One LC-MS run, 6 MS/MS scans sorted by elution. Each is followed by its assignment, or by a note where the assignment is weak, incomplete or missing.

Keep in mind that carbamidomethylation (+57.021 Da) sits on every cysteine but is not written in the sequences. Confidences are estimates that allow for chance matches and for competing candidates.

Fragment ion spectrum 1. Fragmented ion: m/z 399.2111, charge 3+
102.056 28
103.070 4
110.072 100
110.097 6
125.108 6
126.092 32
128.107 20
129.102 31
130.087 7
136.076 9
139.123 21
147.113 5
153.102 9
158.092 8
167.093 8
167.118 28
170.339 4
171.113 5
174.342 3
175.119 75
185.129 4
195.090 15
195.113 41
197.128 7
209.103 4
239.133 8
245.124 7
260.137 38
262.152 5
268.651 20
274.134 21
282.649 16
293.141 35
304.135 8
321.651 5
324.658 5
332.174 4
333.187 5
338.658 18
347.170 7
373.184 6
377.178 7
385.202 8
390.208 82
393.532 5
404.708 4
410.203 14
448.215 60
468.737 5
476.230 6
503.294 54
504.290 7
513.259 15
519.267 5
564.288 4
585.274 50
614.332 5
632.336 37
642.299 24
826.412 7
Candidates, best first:
- (ac)-KAQGHELGASR, probability 90%
Mods: acetylation on the N-terminus
Formula: C49H82N18O17
Precursor mass error: +0.8 ppm
Bonds covered: 9 of 10
Fragment assignments: 102.06 [E immonium], 110.07 [H immonium], 158.09 [y1-NH3], 167.09 [internal-GH-CO], 171.11 [b1], 175.12 [y1], 195.09 [internal-GH], 245.12 [y2-NH3], 262.15 [y2], 274.13 [b5-NH3++], 282.65 [b5++], 333.19 [y3], 338.66 [b6-NH3++], 347.17 [b6++], 373.18 [y4-NH3], 385.20 [y7++], 390.21 [y4], 393.53 [p-NH3+++], 404.71 [y8-H2O++], 410.20 [b4-NH3], 468.74 [y9-H2O++], 503.29 [y5], 513.26 [y10++], 564.29 [b5], 614.33 [y6-H2O], 632.34 [y6], 826.41 [y8]

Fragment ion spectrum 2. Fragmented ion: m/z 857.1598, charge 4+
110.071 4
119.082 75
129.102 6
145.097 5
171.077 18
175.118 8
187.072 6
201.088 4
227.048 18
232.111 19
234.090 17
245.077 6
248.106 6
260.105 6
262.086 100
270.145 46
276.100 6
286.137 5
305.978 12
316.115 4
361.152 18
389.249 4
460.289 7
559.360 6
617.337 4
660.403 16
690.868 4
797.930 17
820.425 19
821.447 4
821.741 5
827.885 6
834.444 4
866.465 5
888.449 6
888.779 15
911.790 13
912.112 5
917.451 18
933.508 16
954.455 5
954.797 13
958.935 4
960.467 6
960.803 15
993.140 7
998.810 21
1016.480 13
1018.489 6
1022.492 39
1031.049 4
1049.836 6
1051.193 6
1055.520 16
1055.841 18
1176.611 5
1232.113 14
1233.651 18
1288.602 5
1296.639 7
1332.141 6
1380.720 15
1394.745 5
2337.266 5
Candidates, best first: unidentified

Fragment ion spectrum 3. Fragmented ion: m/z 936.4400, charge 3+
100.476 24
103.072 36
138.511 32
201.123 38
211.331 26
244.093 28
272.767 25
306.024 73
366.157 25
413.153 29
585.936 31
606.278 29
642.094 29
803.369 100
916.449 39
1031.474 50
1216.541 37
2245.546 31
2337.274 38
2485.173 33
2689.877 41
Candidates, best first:
- EVEDIEKYLEDQVNADLPCEIER via the M+1 peak, probability 45%
- EVEDIEKYLEDQVN(deam)ADLPCEIER, probability 5%
- EVEDIEKYLEDQ(deam)VNADLPCEIER, probability 5%
Fragment assignments for the leading candidate: 201.12 [a2], 803.37 [y6], 916.45 [y7], 1031.47 [y8], 1216.54 [y10], 2485.17 [b21-H2O]

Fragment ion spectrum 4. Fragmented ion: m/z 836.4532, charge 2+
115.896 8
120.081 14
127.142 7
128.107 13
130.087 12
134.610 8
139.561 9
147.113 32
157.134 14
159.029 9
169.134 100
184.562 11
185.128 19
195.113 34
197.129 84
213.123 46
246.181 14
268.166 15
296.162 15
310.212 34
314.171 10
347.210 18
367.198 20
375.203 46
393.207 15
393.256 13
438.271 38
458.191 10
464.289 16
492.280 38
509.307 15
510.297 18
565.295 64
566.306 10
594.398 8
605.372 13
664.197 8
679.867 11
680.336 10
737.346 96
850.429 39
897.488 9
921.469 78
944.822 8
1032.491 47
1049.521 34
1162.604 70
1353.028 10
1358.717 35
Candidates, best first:
- (ac)-LGTPVLQALGDGDFVK, probability 75%
Fragment assignments: 120.08 [F immonium], 128.11 [a1], 130.09 [y1-NH3], 147.11 [y1], 169.13 [internal-PV-CO], 185.13 [a2], 195.11 [b2-H2O], 197.13 [internal-PV], 213.12 [b2], 246.18 [y2], 296.16 [b3-H2O], 310.21 [internal-PVL], 314.17 [b3], 393.21 [b4-H2O], 393.26 [y3], 438.27 [internal-PVLQ], 492.28 [b5-H2O], 509.31 [internal-PVLQA], 510.30 [b5], 565.30 [y5], 605.37 [b6-H2O], 679.87 [y13++], 680.34 [y6], 737.35 [y7], 850.43 [y8], 921.47 [y9], 1032.49 [y10-NH3], 1049.52 [y10], 1162.60 [y11], 1358.72 [y13]

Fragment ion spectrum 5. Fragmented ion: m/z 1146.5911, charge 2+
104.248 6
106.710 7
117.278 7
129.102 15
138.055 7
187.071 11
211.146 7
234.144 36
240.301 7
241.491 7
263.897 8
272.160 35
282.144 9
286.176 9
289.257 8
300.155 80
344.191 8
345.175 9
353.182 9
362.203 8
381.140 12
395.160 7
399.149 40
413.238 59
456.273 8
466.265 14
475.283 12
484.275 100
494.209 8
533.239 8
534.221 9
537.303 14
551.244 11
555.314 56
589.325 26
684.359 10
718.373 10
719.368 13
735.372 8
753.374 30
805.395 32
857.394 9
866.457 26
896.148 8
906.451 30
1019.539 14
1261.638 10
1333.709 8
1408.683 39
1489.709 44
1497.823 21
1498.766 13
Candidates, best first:
- (ac)-SGILAAESIFNQLTSENLQSK, probability 85%
Mods: acetylation on the N-terminus
Formula: C99H162N26O36
Precursor mass error: +1.4 ppm
Bonds covered: 15 of 20
Fragment assignments: 129.10 [y1-H2O], 187.07 [b2], 234.14 [y2], 272.16 [a3], 282.14 [b3-H2O], 300.16 [b3], 344.19 [y3-H2O], 345.18 [y3-NH3], 362.20 [y3], 413.24 [b4], 466.27 [b5-H2O], 475.28 [y4], 484.28 [b5], 537.30 [b6-H2O], 555.31 [b6], 589.33 [y5], 684.36 [b7], 718.37 [y6], 753.37 [b8-H2O], 805.40 [y7], 866.46 [b9-H2O], 906.45 [y8], 1019.54 [y9], 1261.64 [y11]

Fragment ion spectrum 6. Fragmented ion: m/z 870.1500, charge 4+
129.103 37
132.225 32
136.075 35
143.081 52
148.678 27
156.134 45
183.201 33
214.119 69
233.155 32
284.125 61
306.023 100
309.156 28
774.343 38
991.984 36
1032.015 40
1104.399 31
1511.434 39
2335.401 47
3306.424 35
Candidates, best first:
- AAAAAARLHGGFDSDCSEDGEALN(deam)GEPELDLTSK via the M+2 peak, probability 30%
- AAAAAARLHGGFDSDCSEDGEALNGEPELDLTSK via the M+3 peak, probability 25%
Fragment assignments for the leading candidate: 129.10 [y1-H2O], 143.08 [b2], 214.12 [b3]

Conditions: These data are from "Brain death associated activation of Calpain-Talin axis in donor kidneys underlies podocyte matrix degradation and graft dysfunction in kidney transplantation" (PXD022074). The specimen is from Homo sapiens. The sample: run type: fraction series; material: kidney cortex biopsy, pooled; fraction: gel slice 11. Peptides were produced with trypsin as the protease. These spectra were measured on Q Exactive HF.